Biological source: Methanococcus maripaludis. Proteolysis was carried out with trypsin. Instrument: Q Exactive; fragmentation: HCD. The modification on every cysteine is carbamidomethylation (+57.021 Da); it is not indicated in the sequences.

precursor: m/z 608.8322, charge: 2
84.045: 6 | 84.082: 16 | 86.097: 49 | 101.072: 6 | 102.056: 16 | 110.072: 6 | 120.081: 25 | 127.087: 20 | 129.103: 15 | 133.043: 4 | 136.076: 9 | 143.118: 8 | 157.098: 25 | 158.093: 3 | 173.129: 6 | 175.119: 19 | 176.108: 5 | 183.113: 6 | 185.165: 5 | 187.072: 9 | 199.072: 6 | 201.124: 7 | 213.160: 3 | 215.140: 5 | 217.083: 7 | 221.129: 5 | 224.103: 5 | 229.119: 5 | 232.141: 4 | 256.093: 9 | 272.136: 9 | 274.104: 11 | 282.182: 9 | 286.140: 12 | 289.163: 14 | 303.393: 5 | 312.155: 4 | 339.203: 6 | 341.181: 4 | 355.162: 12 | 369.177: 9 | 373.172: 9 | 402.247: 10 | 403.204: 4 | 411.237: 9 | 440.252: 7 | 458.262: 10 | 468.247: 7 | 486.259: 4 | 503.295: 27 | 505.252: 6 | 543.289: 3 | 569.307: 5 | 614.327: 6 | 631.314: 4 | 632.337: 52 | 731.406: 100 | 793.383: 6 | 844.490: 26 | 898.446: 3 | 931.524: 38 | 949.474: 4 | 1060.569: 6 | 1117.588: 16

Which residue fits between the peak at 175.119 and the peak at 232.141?
The separation is 57.022, consistent with glycine (G) at residue mass 57.021.

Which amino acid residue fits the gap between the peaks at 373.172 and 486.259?
A difference of 113.087 is observed; it matches leucine or isoleucine (L/I), residue mass 113.084.

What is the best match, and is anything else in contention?
VGQ[+0.9840]SIVETIGGR
Probability: 0.99

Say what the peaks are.
84.045 → imm. E-H2O
86.097 → imm. L/I
102.056 → imm. E
129.103 → a2
157.098 → b2
158.093 → y1-NH3
173.129 → internal SI-CO
175.119 → y1
183.113 → internal SI-H2O
185.165 → internal IV-CO
187.072 → internal GQ[+0.9840]
199.072 → internal Q[+0.9840]S-H2O
201.124 → internal SI
213.160 → internal IV
215.140 → internal TI
217.083 → internal Q[+0.9840]S
229.119 → internal VE
232.141 → y2
256.093 → internal GQ[+0.9840]S-H2O
272.136 → y3-NH3
274.104 → internal GQ[+0.9840]S
286.140 → b3
289.163 → y3
355.162 → b4-H2O
373.172 → b4
402.247 → y4
458.262 → a5
468.247 → b5-H2O
486.259 → b5
503.295 → y5
614.327 → y6-H2O
632.337 → y6
731.406 → y7
844.490 → y8
931.524 → y9
1060.569 → y10
1117.588 → y11

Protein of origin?
F420-non-reducing hydrogenase large subunit (HNP85_001409, A0A7J9NQH2), residues 149 to 160; number of other genes with the same peptide: 6.

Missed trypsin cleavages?
None.

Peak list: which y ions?
y1, y2, y3, y4, y5, y6, y7, y8, y9, y10 and y11.

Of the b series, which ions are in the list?
b2, b3, b4 and b5.